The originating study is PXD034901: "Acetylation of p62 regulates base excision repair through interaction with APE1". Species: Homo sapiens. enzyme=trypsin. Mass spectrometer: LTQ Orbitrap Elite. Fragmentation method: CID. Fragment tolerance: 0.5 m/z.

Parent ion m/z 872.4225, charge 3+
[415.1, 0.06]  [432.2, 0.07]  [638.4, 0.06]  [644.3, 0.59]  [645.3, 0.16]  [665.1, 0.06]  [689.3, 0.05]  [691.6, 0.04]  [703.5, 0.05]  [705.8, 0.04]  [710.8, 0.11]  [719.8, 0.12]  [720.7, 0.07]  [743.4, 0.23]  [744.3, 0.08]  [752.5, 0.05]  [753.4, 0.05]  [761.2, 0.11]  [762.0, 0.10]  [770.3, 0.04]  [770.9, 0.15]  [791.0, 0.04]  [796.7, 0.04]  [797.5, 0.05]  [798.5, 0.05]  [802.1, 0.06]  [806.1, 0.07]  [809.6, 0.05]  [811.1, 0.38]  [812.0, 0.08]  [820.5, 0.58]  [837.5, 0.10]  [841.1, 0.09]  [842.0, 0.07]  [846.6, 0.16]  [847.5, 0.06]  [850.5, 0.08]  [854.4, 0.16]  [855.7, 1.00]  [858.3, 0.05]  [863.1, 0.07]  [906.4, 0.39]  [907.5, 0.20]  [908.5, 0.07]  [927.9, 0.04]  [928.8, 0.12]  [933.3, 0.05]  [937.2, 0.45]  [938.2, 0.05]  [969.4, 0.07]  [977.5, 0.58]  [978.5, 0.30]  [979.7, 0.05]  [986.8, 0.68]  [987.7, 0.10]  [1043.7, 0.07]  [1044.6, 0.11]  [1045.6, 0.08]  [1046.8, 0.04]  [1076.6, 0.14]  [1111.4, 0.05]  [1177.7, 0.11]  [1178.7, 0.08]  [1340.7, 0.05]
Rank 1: [Formyl]-KTHIQDNHDGTYTVAYVPDVTGR (prob. 30%)
Fragment ions: 855.7 b15++, 986.8 b17++, 644.3 y6, 977.5 y9, 937.2 b16++, 906.4 y8, 811.1 b14-H2O++, 978.5 y9 M+1, 743.4 y7, 907.5 y8 M+1, 645.3 y6 M+1, 846.6 b15-H2O++, 1076.6 y10, 719.8 b12++, 1177.7 y11, 710.8 b12-H2O++, 1178.7 y11 M+1, 744.3 y7 M+1, 432.2 y4, 638.4 b11++, 1340.7 y12